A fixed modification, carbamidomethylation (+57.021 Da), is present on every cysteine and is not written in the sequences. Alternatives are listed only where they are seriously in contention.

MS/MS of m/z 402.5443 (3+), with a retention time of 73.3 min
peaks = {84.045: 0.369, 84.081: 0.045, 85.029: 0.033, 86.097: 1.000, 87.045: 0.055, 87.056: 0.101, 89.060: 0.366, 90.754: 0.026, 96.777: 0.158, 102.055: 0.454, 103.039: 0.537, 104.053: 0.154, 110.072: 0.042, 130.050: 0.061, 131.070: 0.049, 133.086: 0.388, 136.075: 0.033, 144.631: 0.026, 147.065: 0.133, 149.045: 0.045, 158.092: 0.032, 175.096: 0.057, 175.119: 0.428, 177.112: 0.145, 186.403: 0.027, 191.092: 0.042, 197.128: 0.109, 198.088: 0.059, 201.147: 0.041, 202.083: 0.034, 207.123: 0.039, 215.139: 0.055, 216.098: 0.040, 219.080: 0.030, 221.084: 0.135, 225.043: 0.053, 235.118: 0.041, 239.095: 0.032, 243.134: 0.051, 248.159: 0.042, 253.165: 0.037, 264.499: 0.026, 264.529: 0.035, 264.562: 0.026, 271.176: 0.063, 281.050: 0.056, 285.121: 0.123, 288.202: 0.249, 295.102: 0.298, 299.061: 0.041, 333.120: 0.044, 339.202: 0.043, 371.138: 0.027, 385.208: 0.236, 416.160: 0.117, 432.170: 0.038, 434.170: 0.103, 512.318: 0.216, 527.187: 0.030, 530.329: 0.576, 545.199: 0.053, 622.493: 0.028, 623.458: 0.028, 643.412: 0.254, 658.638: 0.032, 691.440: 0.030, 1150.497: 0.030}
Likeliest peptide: MSNTELELLR
Confidence: confident, 99%
Mods: none; Theoretical neutral mass: 1204.6122 Da; Precursor error: -0.9 ppm; Explained intensity: 51%; Bond coverage: 8 of 9; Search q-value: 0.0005; Protein match: Protein AroA(G) (aroA, P39912); Neutral mass: 1204.611 Da; Residues whose order the peaks leave open: M1-S2
Ion assignments: Imm-E-H2O 84.05 | Imm-L/I 86.10 | Imm-N 87.06 | Imm-E 102.06 | Imm-M 104.05 | y1-NH3 158.09 | y1 175.12 | y3++ 201.15 | b2 219.08 | y2-NH3 271.18 | y2 288.20 | b3 333.12 | b4-H2O 416.16 | SNTE internal 432.17 | b4 434.17 | y4-H2O 512.32 | y4 530.33 | b5-H2O 545.20 | y5 643.41

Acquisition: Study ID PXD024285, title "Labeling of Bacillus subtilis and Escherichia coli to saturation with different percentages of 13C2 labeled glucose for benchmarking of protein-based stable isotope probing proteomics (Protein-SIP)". Organisms in this study: Escherichia coli and Bacillus subtilis subsp. subtilis 6051-HGW. Sample details: strain: ATCC 6051; material: cells; medium: Bacillus minimal medium with glucose; treatment: glucose-2-13C labeling; dose: 0% 13C2 glucose (natural abundance). Proteolysis was carried out with trypsin. Acquired on Q Exactive Plus with HCD.